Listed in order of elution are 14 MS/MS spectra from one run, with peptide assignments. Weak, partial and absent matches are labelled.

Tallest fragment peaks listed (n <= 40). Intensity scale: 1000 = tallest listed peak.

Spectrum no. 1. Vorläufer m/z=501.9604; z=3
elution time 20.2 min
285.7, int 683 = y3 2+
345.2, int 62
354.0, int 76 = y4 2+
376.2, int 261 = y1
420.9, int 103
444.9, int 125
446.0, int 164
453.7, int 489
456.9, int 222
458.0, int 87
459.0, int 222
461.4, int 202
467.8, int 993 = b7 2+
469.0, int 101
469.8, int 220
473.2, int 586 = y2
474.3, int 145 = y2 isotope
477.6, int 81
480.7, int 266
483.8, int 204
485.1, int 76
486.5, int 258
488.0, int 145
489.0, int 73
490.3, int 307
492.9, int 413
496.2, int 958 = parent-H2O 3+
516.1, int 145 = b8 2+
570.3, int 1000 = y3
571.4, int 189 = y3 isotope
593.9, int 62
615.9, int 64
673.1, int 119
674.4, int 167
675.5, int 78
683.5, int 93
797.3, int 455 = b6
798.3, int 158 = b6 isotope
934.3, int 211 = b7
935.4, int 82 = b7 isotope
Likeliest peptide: [+229.1629]-SPPTANHPPK[+229.1629] [0.99]

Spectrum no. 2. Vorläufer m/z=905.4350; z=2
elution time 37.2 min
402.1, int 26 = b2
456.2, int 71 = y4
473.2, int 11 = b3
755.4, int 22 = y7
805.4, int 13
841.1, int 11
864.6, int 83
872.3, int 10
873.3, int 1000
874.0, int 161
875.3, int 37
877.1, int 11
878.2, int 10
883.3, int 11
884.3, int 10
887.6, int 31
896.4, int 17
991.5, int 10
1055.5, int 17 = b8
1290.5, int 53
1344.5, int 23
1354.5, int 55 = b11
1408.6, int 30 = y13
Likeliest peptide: [+229.1629]-GDAGTYNM[+15.9949]PSDLAPR [0.90]

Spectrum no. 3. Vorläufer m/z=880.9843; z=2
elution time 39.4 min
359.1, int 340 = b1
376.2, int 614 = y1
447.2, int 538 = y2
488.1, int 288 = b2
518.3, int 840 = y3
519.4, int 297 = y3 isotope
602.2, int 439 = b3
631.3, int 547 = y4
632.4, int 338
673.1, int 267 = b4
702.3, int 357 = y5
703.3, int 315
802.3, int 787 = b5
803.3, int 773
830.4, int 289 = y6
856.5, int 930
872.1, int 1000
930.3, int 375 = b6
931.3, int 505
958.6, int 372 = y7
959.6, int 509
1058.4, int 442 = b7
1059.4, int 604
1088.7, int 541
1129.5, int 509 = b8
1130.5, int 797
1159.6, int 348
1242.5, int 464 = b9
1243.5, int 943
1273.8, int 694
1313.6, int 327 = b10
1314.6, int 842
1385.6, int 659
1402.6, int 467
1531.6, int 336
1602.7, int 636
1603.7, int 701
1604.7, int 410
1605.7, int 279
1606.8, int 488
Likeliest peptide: [+229.1629]-EENAEQQALAAK[+229.1629] as its M+1 isotope [0.90]; [+229.1629]-EC[+57.0215]LAAGSAEGPIK[+229.1629] [0.05]
More than one peptide fits the precursor and some of the fragments.

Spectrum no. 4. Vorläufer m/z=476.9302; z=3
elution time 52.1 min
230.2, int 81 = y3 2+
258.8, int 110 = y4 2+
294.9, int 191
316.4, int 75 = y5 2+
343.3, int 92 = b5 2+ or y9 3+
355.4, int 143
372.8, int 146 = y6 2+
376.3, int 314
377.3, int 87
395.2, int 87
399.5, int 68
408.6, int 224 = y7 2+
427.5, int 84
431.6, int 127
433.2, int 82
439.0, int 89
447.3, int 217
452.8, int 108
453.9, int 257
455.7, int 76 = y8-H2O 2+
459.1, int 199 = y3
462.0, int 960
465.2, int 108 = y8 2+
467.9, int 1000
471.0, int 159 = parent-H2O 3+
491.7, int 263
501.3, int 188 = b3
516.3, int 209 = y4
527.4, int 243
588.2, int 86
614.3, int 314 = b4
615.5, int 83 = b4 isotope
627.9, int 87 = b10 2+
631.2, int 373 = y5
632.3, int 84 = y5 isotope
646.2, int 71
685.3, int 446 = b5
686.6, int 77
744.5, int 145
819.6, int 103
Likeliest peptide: [+229.1629]-DGVLALDGFHR [0.99]

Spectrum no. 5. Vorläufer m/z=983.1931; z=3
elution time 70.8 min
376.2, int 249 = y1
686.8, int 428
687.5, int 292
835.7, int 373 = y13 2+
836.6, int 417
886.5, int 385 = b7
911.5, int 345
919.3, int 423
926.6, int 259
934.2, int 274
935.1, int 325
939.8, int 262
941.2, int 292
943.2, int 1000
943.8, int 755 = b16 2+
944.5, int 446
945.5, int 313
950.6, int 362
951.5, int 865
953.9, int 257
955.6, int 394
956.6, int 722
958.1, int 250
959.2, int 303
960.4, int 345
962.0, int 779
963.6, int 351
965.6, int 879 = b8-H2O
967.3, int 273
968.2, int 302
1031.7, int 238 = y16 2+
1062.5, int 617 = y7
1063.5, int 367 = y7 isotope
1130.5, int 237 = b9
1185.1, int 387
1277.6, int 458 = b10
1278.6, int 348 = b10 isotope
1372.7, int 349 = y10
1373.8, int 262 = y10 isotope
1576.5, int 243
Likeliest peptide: [+229.1629]-AVASLNTPFM[+15.9949]PSNPNVSPM[+15.9949]EIIK[+229.1629] [0.90]

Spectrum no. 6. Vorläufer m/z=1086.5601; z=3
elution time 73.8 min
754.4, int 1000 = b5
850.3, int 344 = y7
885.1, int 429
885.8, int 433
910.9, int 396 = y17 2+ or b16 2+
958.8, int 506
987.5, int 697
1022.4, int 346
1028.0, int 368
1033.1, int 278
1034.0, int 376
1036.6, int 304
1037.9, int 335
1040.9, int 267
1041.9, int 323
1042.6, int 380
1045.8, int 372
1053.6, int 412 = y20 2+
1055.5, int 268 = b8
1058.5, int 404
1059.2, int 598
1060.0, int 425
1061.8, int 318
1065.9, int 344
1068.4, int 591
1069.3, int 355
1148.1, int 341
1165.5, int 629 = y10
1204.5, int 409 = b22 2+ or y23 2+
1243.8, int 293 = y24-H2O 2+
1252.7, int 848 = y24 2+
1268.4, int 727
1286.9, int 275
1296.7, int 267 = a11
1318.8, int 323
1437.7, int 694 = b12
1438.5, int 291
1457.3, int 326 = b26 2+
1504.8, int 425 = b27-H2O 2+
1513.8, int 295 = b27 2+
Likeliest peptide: [+229.1629]-TVQPVPM[+15.9949]GPDGLPVDASSVSNNYIQTLGR [0.90]

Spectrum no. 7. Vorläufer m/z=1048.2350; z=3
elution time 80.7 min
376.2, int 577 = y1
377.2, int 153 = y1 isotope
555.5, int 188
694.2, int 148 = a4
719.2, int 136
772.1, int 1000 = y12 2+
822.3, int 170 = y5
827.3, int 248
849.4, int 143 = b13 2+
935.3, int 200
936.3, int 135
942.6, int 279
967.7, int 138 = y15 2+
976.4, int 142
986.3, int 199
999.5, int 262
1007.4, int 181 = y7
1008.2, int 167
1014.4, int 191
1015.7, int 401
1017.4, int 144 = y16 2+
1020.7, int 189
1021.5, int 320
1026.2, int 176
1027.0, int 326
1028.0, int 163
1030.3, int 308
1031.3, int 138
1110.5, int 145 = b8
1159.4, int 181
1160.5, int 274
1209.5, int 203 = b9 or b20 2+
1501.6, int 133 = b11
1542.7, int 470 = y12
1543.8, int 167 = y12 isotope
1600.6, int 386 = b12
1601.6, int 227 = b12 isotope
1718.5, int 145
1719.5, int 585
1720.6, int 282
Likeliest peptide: [+229.1629]-DM[+15.9949]ETIGFAVYEVPPELVGQPVHLK[+229.1629] [0.90]

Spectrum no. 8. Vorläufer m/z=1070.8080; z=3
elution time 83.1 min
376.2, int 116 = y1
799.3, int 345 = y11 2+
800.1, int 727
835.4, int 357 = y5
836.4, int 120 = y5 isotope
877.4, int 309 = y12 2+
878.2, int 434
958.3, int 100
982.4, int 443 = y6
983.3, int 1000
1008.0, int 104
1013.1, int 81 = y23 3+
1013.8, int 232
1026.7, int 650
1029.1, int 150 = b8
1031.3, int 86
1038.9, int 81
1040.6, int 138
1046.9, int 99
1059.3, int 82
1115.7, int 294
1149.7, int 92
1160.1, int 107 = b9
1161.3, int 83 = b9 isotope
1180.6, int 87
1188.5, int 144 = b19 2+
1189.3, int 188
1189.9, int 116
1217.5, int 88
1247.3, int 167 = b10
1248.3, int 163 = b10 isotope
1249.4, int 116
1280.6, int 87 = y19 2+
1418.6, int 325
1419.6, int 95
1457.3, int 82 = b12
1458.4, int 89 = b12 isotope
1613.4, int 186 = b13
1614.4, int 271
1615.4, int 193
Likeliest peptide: [+42.0106]-MEDSM[+15.9949]DM[+15.9949]DMSPLRPQNYLFGC[+57.0215]ELK[+229.1629] [0.30]; [+42.0106]-M[+15.9949]EDSM[+15.9949]DMDMSPLRPQNYLFGC[+57.0215]ELK[+229.1629] [0.15]; [+42.0106]-M[+15.9949]EDSMDM[+15.9949]DMSPLRPQNYLFGC[+57.0215]ELK[+229.1629] [0.15]; [+42.0106]-MEDSM[+15.9949]DMDM[+15.9949]SPLRPQNYLFGC[+57.0215]ELK[+229.1629] [0.15]
The fragments leave the site open.

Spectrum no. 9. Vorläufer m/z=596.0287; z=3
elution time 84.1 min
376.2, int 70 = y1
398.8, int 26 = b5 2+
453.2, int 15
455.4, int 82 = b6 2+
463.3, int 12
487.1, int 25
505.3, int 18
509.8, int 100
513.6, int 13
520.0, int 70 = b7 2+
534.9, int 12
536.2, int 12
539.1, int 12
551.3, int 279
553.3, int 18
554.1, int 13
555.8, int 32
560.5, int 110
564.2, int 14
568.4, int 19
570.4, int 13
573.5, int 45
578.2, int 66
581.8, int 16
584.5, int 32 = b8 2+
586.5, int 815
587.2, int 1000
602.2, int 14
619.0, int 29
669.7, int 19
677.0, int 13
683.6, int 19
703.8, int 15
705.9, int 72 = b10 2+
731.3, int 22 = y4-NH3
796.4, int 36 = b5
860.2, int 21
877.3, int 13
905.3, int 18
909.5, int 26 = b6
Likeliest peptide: [+229.1629]-VILQIIEENEK[+229.1629] [0.90]

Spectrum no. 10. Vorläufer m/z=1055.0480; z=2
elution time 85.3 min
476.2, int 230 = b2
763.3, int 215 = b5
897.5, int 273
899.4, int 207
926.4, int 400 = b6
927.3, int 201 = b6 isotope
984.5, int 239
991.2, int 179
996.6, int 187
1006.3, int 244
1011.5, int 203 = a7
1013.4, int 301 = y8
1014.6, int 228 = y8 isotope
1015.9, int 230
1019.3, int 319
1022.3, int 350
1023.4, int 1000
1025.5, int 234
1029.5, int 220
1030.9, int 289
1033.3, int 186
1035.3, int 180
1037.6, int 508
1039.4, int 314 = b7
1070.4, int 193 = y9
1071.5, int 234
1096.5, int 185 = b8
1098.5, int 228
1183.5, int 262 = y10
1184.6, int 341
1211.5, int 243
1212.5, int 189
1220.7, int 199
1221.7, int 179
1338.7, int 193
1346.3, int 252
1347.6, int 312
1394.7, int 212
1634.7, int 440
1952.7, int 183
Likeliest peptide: [+229.1629]-MDSSLYLGYQYVTALR [0.90]

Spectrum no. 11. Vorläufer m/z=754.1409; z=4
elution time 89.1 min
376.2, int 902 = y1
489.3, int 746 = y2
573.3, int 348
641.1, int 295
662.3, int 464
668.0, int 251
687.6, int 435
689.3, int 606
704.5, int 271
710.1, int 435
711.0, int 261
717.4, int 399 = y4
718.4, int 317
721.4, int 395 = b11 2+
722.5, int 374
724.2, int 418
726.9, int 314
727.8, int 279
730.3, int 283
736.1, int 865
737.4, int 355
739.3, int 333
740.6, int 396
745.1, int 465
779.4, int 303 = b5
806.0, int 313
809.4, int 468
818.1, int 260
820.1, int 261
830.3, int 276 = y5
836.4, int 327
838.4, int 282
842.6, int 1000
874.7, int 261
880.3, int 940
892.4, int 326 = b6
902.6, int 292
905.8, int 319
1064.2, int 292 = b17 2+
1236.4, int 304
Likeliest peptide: [+229.1629]-SFDSIISSNC[+57.0215]TEELENAGIEVLK[+229.1629] [0.90]

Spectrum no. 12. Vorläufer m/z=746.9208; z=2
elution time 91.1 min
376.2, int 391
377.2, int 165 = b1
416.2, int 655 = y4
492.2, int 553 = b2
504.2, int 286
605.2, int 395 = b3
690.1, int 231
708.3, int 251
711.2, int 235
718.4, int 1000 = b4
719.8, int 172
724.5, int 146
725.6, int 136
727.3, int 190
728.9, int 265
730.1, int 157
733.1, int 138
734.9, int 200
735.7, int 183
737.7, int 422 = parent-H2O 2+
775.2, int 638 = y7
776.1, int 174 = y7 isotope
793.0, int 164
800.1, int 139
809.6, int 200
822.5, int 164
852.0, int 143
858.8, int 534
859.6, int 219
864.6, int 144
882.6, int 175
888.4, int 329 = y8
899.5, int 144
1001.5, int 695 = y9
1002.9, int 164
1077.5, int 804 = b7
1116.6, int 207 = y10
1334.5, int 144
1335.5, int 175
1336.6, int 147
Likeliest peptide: [+229.1629]-FDLIPFDALGR [0.99]

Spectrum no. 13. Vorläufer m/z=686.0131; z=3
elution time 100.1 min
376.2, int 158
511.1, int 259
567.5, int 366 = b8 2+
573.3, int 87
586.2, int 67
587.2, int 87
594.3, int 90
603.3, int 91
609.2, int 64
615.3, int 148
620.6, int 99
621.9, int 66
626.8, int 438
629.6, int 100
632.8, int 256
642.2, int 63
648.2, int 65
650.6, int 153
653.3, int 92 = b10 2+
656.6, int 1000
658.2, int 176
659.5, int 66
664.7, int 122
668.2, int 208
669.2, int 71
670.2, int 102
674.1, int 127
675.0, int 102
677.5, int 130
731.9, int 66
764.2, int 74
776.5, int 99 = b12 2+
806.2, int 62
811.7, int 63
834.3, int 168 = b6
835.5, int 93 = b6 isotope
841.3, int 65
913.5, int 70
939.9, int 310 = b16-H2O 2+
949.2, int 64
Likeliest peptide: [+229.1629]-LASYVAWIDGVM[+15.9949]ADSAAA [0.60]

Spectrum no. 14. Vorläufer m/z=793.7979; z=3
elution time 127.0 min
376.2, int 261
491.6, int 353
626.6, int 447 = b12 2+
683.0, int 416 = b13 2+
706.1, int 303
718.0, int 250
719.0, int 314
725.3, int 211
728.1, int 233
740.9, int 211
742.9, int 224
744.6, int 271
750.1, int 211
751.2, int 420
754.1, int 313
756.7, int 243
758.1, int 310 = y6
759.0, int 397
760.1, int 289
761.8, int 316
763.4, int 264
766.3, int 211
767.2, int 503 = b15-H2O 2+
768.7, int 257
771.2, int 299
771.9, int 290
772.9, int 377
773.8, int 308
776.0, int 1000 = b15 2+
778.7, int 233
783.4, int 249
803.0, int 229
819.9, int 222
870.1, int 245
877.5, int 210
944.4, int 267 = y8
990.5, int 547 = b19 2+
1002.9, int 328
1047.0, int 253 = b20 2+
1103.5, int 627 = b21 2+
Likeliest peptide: [+229.1629]-QAGVLAAAALVGLADAEEVLLR [0.60]

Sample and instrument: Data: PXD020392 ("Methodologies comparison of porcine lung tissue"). Sample organism: Sus scrofa domesticus. Sample conditions: material: lung tissue; tmt mix: control and hydrogen sulfide inhalation lung samples; fraction: fraction 4. Digest: trypsin. Acquired on Orbitrap Fusion Lumos with CID. Fragments were measured at unit resolution, so match them within 0.5 m/z.